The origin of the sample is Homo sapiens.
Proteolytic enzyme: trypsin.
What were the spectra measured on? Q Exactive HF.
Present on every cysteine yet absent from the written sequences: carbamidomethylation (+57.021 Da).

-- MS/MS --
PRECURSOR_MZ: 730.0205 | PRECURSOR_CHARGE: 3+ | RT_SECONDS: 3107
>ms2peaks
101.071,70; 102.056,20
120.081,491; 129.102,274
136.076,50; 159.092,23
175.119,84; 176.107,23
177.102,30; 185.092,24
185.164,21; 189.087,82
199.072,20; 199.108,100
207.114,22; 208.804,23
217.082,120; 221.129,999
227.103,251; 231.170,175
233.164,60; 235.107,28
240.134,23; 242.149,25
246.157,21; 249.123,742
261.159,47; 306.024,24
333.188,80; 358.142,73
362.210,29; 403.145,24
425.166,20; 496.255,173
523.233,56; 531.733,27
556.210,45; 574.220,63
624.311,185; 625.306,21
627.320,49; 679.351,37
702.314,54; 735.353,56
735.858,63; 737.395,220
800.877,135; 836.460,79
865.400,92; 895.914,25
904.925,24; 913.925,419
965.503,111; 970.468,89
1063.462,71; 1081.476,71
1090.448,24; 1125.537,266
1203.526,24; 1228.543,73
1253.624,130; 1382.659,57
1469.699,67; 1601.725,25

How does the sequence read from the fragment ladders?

A neutral mass of 2187.040 Da follows from the precursor at m/z 730.0205 with charge 3+.

Start at 19.018 (water plus a proton) and follow the y series from the C-terminus:
y1 175.119: +156.101 = R
y2 246.157: +71.038 = A
y3 333.188: +87.031 = S
y4 496.255: +163.067 = Y
y5 624.311: +128.056 = Q
y6 737.395: +113.084 = L/I
y7 836.460: +99.065 = V
y8 965.503: +129.043 = E
y9 1125.537: +160.034 = C(+57.02)
y10 1253.624: +128.087 = K
y12 1469.699: +216.075 = a gap consistent with D + T, or E + S
Between the last y ion and the whole peptide (MH+): 718.35 = a stretch of undetermined residues

b ladder, read from the N-terminal end, beginning with a proton (1.007):
b2 249.123: +248.116 = a gap consistent with F + T
b3 362.210: +113.087 = L/I

b 362.210 plus y 1469.699 differs from the neutral mass plus two protons by 357.15 = a stretch of undetermined residues

Reading, N- to C-terminus: [gap 248.116]L[gap 357.15][gap 216.075]KCEVLQYSAR (unresolved stretches are given as masses). L stands for leucine or isoleucine, which have the same mass.

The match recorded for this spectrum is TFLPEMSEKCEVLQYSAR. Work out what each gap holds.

248.116: TF, 248.116 by calculation
357.15: PEM, 357.136 by calculation
216.075: SE, 216.075 by calculation
Its calculated mass is 2187.034 Da, and the precursor gives 2187.040.

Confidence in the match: 99%
Assignments: 101.07 (immonium Q) | 102.06 (immonium E) | 120.08 (immonium F) | 136.08 (immonium Y) | 175.12 (y1) | 189.09 (internal SE-CO) | 199.07 (internal SE-H2O) | 199.11 (internal PE-CO) | 217.08 (internal SE) | 221.13 (a2) | 227.10 (internal PE) | 233.16 (internal FL-CO) | 242.15 (internal LQ) | 246.16 (y2) | 249.12 (b2) | 261.16 (internal FL) | 333.19 (y3) | 358.14 (internal PEM) | 362.21 (b3) | 496.26 (y4) | 574.22 (internal PEMSE) | 624.31 (y5) | 627.32 (y10++) | 702.31 (internal PEMSEK) | 735.35 (y12++) | 735.86 (y12++ M+1) | 737.40 (y6) | 800.88 (y13++) | 836.46 (y7) | 865.40 (y14++) | 904.93 (y15-H2O++) | 913.93 (y15++) | 965.50 (y8) | 970.47 (y16++) | 1125.54 (y9) | 1253.62 (y10) | 1469.70 (y12)